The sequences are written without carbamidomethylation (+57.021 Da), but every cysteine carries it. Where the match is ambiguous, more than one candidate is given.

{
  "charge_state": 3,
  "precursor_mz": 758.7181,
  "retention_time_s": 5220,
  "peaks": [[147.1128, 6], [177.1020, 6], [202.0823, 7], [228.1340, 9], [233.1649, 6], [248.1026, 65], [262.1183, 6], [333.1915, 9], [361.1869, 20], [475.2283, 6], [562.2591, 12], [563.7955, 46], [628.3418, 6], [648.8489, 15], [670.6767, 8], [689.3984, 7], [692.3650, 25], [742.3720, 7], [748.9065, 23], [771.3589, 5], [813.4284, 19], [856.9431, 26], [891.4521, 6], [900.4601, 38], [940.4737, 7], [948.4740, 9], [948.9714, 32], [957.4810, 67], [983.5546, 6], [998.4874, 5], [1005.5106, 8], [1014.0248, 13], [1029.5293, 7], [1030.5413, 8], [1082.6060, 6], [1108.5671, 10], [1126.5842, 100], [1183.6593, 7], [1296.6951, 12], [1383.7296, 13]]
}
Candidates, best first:
#1 [+43.0058]-GFLNSSELSGLPAGPDREGSLK, very high
Calculated monoisotopic mass: 2273.1288 Da
Precursor error: +1.6 ppm
Explained intensity: 89%
Bonds covered: 12 of 21
Organism: Homo sapiens
Measured neutral mass: 2273.132 Da
Residues the ladder does not order: G1-F2, G10-L11, A13-D16, R17-L21
Explained peaks: 147.11 [y(1)]; 689.40 [y(6)]; 1029.53 [y(10)]; 1126.58 [y(11)]; 563.80 [y(11)++]; 1296.70 [y(13)]; 648.85 [y(13)++]; 1383.73 [y(14)]; 692.37 [y(14)++]; 748.91 [y(15)++]; 813.43 [y(16)++]; 856.94 [y(17)++]; 900.46 [y(18)++]; 957.48 [y(19)++]; 1014.02 [y(20)++]; 248.10 [b(2)]; 361.19 [b(3)]; 475.23 [b(4)]; 562.26 [b(5)]; 1108.57 [y(11)-H2O]; 891.45 [y(18)-H2O++]; 948.47 [y(19)-H2O++]; 948.97 [y(19)-NH3++]; 1005.51 [y(20)-NH3++]; 333.19 [a(3)]; 202.08 [int. NS]; 228.13 [int. LN]; 1030.54 [y(10) M+1]

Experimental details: The origin of the sample is Homo sapiens. Sample conditions: strain: NB4; material: cells; medium: RPMI-1640; method: label-free nanoLC-MS/MS, Q Exactive, Top10 HCD. For digestion, trypsin was used. The method of fragmentation was HCD.